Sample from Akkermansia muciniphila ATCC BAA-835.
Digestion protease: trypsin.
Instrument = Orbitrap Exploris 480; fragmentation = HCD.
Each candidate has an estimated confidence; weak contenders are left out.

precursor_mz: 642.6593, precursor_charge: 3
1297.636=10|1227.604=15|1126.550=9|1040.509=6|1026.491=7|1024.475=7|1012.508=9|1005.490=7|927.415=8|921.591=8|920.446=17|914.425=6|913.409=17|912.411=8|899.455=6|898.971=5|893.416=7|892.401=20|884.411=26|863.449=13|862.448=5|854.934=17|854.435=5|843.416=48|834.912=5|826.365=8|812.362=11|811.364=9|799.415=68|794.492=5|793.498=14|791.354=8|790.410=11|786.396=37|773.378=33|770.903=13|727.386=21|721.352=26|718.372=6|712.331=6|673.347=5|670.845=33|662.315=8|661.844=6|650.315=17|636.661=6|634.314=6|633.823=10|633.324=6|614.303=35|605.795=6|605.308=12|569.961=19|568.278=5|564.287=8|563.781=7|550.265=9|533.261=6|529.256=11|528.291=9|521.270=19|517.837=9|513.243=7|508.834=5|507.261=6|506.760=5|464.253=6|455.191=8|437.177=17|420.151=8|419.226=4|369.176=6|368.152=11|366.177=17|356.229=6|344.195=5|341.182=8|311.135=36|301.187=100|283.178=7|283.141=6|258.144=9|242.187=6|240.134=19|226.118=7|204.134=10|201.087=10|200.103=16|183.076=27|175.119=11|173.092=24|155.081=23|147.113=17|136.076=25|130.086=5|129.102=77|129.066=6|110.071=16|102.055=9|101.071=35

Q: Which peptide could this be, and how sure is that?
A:
1. EAQGSLLTNKYAEGYPGK (very high, 99%)

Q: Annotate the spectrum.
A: y1 +K = 147.113 | y2 +G = 204.134 | y3 +P = 301.187 | y4 +Y = 464.253 | y5 +G = 521.270 | y6 +E = 650.315 | y7 +A = 721.352 | y8 +Y = 884.411 | y9 +K = 1012.508 | y9(2+) = 506.760 | y10 +N = 1126.550 | y10(2+) = 563.781 | y11 +T = 1227.604 | y11(2+) = 614.303 | y12(2+) +L = 670.845 | y13(2+) +L = 727.386 | y14(2+) +S = 770.903 | y15(2+) +G = 799.415 | y16(2+) +Q = 863.449 | y17(2+) +A = 898.971 | b2 +EA = 201.087 | y1-H2O = 129.102 | y1-NH3 = 130.086 | y3-H2O = 283.178 | y11-NH3(2+) = 605.795 | y12-H2O(2+) = 661.844 | y15-H2O(2+) = 790.410 | y16-H2O(2+) = 854.435 | y16-NH3(2+) = 854.934 | b2-H2O = 183.076 | b3-H2O = 311.135 | b4-H2O = 368.152 | b5-H2O = 455.191 | b6-H2O = 568.278 | a1 = 102.055 | a2 = 173.092 | parent-H2O(3+) = 636.661 | internal PG = 155.081 | internal AQ = 200.103 | internal GSL-H2O = 240.134 | internal GSL = 258.144 | internal TNK = 344.195 | imm(Q) = 101.071 | imm(Y) = 136.076 | y9(2+) isotope = 507.261 | y10(2+) isotope = 564.287